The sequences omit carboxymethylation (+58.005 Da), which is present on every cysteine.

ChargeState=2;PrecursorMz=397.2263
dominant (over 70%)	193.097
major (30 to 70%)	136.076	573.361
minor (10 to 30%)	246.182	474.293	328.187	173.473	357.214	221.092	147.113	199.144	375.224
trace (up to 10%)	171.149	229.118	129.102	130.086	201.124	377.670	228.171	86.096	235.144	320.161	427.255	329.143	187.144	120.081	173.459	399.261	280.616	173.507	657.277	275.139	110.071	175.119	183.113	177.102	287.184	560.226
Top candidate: GYVVEVK, almost certain
Elemental formula: C37H60N8O11 | Calculated mass: 792.4382 Da | Precursor error: -0.1 ppm | Intensity explained: 88% | Backbone bonds with an ion: 5 of 6 | Residues whose order the peaks leave open: G1-Y2
Assigned peaks: 193.097 a2+; 136.076 immonium Y; 573.361 y5+; 246.182 y2+; 474.293 y4+; 328.187 internal VVE; 357.214 y3-H2O+; 221.092 b2+; 147.113 y1+; 199.144 internal VV; 375.224 y3+; 171.149 internal VV-CO; 229.118 internal VE; 129.102 y1-H2O+; 130.086 y1-NH3+; 201.124 internal VE-CO; 228.171 y2-H2O+; 320.161 b3+; 427.255 internal VVEV; 287.184 y5++

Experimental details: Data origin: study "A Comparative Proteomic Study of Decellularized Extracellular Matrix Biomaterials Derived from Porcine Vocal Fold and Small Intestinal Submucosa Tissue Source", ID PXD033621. Source species: Sus scrofa. Conditions of this sample: material: vocal fold; treatment: decellularized. The enzyme used for digestion was trypsin. Measured on Orbitrap Fusion.